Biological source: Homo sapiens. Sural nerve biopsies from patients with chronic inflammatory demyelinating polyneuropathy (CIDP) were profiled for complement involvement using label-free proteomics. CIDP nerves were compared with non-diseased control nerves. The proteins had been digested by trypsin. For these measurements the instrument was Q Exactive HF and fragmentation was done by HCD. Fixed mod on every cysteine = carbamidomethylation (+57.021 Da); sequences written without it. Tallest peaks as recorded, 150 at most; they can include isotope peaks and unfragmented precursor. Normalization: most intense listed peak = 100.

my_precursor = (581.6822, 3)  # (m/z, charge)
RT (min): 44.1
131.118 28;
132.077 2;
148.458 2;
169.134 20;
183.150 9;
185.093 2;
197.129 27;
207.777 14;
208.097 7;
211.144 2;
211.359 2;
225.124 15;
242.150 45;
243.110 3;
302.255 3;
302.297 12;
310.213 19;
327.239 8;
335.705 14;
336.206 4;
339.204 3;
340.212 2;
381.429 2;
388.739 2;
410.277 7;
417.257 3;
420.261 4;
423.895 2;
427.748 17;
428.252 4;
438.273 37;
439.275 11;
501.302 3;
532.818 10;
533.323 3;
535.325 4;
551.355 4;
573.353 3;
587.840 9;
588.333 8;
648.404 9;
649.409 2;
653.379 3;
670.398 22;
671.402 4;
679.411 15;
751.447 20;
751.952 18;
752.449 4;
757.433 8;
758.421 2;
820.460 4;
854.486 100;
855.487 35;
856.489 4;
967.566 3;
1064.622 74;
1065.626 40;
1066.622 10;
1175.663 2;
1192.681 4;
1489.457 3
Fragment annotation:
y4	417.257
y6 +GV	573.353
y7 +P	670.398
y7^2	335.705
y8 +S	757.433
y9 +P	854.486
y9^2	427.748
y10 +L	967.566
y11 +P	1064.622
y11^2	532.818
y12 +Q	1192.681
y13^2 +L	653.379
y15^2 +PV	751.447
y15^3	501.302
b2 +LQ	242.150
b3 +P	339.204
b4 +V	438.273
b5 +L	551.355
b6 +Q	679.411
y12-17	1175.663
y12-18^2	587.840
y12-17^2	588.333
b2-17	225.124
b4-18	420.261
a4	410.277
internal-PV-28	169.134
internal-PL-28	183.150
internal-PS	185.093
internal-PV	197.129
internal-PL	211.144
internal-PVL	310.213
internal-PVLQP	535.325
internal-PVLQPL	648.404
y7^2 M+1	336.206
y9^2 M+1	428.252
b4 M+1	439.275
y11^2 M+1	533.323
internal-PVLQPL M+1	649.409
y7 M+1	671.402
y15^2 M+1	751.952
y15^2 M+2	752.449
y9 M+1	855.487
y9 M+2	856.489
y11 M+1	1065.626
y11 M+2	1066.622
Peptide matches:
* LQPVLQPLPSPGVGGKR (99%)
Modifications: none
Theoretical neutral mass: 1742.0203 Da
Bonds covered: 11 of 16
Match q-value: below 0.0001
Source protein: Collagen alpha-3(VI) chain (COL6A3, P12111)
Organism: Homo sapiens
Neutral mass: 1742.025 Da